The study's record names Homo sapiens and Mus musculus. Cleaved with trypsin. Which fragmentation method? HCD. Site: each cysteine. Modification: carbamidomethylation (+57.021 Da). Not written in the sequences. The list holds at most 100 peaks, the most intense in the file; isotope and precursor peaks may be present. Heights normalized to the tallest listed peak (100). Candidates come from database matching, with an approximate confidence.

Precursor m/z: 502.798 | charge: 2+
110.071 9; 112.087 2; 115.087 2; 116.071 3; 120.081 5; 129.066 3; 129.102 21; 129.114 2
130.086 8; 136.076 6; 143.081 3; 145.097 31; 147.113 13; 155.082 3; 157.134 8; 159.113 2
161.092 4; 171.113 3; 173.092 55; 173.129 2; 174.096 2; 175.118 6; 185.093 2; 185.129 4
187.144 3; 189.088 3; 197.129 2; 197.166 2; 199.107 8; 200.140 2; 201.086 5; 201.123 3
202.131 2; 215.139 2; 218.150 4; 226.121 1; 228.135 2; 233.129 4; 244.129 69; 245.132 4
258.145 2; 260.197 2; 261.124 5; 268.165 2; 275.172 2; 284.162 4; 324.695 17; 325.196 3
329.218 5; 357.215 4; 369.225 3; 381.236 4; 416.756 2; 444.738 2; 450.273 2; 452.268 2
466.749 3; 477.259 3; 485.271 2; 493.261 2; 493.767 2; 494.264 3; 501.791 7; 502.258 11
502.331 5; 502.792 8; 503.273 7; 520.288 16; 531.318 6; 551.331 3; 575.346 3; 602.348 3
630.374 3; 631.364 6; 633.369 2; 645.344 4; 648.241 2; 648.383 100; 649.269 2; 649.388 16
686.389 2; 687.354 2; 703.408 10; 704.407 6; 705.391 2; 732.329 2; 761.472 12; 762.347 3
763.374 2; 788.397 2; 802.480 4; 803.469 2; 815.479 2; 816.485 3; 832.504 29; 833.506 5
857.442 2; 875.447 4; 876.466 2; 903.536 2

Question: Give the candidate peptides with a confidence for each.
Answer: TAALPTFRK
Chance of being right: 0.99
Lower-ranked matches: n/a

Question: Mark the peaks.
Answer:
mz,ion
648.383,y5
244.129,b3
173.092,b2
145.097,a2
832.504,y7
129.102,y1-H2O
324.695,y5 2+
649.388,y5 isotope
147.113,y1
761.472,y6
199.107,int(PT)
130.086,y1-NH3
157.134,int(AL-CO)
833.506,y7 isotope
329.218,a4
120.081,imm(F)
357.215,b4
245.132,b3 isotope
185.129,int(AL)
381.236,y6 2+
171.113,int(PT-CO)
155.082,b2-H2O
325.196,y5 2+ isotope
551.331,y4
630.374,y5-H2O
143.081,int(AA)
174.096,b2 isotope
112.087,imm(R-NH3)
416.756,y7 2+
129.114,imm(R)
115.087,int(AA-CO)
815.479,y7-NH3
903.536,y8
226.121,b3-H2O

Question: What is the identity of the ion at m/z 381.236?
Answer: m/z 381.236 is due to y6 2+, that is, the last 6 residues (LPTFRK), charge 2+.